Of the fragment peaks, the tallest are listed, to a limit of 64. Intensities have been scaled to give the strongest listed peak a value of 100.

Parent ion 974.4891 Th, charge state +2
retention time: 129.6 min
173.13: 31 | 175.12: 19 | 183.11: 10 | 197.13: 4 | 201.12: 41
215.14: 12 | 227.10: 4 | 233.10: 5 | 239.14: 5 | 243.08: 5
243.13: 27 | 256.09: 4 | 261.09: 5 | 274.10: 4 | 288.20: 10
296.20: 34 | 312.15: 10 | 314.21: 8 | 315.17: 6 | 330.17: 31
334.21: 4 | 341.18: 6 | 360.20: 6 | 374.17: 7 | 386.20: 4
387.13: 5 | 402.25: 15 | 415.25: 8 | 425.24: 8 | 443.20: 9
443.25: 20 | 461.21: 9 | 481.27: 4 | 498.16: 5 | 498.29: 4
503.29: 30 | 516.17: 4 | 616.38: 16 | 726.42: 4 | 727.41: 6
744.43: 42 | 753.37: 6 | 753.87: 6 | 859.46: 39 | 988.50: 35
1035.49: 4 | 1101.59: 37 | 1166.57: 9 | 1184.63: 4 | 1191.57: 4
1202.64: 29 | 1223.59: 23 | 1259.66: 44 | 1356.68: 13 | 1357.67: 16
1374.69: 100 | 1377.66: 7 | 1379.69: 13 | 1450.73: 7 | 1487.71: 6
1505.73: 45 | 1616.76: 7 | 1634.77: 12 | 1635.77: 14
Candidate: ISIEMN[+0.9840]GTLEDQLTNLR
Chance of being right: 0.99
Elemental formula: C81H138N22O31S
Mass error: +0.9 ppm
Matched intensity: 86%
Backbone bonds with an ion: 15 of 16
Annotation:
173.13: 31 [a2] | 175.12: 19 [y1] | 183.11: 10 [b2-H2O] | 197.13: 4 [int(TL-H2O)] | 201.12: 41 [b2]
215.14: 12 [int(TL)] | 227.10: 4 [?] | 233.10: 5 [int(EM-CO)] | 239.14: 5 [?] | 243.08: 5 [int(EM-H2O)]
243.13: 27 [int(IE)] | 256.09: 4 [int(N[+0.9840]GT-H2O)] | 261.09: 5 [int(EM)] | 274.10: 4 [int(N[+0.9840]GT)] | 288.20: 10 [y2]
296.20: 34 [b3-H2O] | 312.15: 10 [int(SIE-H2O)] | 314.21: 8 [b3] | 315.17: 6 [?] | 330.17: 31 [int(SIE)]
334.21: 4 [?] | 341.18: 6 [?] | 360.20: 6 [?] | 374.17: 7 [int(IEM)] | 386.20: 4 [?]
387.13: 5 [?] | 402.25: 15 [y3] | 415.25: 8 [a4] | 425.24: 8 [b4-H2O] | 443.20: 9 [?]
443.25: 20 [b4] | 461.21: 9 [int(SIEM)] | 481.27: 4 [?] | 498.16: 5 [?] | 498.29: 4 [?]
503.29: 30 [y4] | 516.17: 4 [?] | 616.38: 16 [y5] | 726.42: 4 [y6-H2O] | 727.41: 6 [y6-NH3]
744.43: 42 [y6] | 753.37: 6 [y13^2] | 753.87: 6 [y13^2+i] | 859.46: 39 [y7] | 988.50: 35 [y8]
1035.49: 4 [?] | 1101.59: 37 [y9] | 1166.57: 9 [?] | 1184.63: 4 [y10-H2O] | 1191.57: 4 [?]
1202.64: 29 [y10] | 1223.59: 23 [?] | 1259.66: 44 [y11] | 1356.68: 13 [y12-H2O] | 1357.67: 16 [y12-H2O+i]
1374.69: 100 [y12] | 1377.66: 7 [?] | 1379.69: 13 [?] | 1450.73: 7 [?] | 1487.71: 6 [y13-H2O]
1505.73: 45 [y13] | 1616.76: 7 [y14-H2O] | 1634.77: 12 [y14] | 1635.77: 14 [y14+i]

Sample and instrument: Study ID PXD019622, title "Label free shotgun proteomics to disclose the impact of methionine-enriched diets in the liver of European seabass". The material is from Dicentrarchus labrax. Sample details: material: liver; time: 85 days of feeding. Protease for the digest: trypsin. Measured on Q Exactive.